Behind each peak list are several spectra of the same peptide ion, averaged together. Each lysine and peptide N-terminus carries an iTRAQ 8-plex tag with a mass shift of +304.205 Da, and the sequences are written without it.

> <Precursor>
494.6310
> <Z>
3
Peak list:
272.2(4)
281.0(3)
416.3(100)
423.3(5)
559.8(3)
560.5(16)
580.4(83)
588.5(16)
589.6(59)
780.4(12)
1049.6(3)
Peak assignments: 580.4 is y2, 780.4 is y4, 560.5 is b3, 281.0 is b3^2+, 416.3 is b6^2+
ID: AIAAAEAEK
Posterior probability: 90%
Other possibilities: n/a
Theoretical neutral mass: 1480.8711 Da
Matched intensity: 70%

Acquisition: The sample was prepared from Arabidopsis thaliana. Precursors were fragmented using CID. Fragments were measured at unit resolution, so match them within 0.5 m/z.